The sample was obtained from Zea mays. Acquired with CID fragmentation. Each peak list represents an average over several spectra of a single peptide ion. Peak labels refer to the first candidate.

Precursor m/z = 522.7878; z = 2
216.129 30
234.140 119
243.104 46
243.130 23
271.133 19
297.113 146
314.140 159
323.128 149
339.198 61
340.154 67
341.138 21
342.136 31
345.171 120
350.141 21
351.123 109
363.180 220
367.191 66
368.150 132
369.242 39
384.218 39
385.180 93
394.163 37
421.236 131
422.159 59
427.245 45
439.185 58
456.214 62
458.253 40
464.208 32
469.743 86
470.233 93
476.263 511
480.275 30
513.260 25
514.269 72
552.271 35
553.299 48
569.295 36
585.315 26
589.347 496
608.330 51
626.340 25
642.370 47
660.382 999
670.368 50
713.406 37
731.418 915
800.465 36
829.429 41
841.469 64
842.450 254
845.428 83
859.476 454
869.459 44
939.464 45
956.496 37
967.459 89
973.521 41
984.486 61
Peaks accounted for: 216.13 -> y(2)-H2O, 234.14 -> y(2), 243.10 -> int NQ, 243.13 -> int LE, 271.13 -> int QAA, 297.11 -> b(3)-NH3, 314.14 -> b(3), 345.17 -> y(3)-H2O, 363.18 -> y(3), 368.15 -> b(4)-NH3, 369.24 -> int AAIL, 384.22 -> int QAAI, 385.18 -> b(4), 421.24 -> y(8)-H2O++, 427.25 -> int AILE, 439.19 -> b(5)-NH3, 456.21 -> b(5), 458.25 -> y(4)-H2O, 476.26 -> y(4), 514.27 -> precursor-NH3++, 552.27 -> b(6)-NH3, 569.30 -> b(6), 589.35 -> y(5), 642.37 -> y(6)-H2O, 660.38 -> y(6), 713.41 -> y(7)-H2O, 731.42 -> y(7), 841.47 -> y(8)-H2O, 842.45 -> y(8)-NH3, 859.48 -> y(8), 956.50 -> y(9)-NH3, 973.52 -> y(9)
Ranking:
#1 ANQAAILESK	99%
PTMs: none | Theoretical neutral mass: 1043.5611 Da | Bonds covered: 8 of 9 | Order not shown by the fragments: S9-K10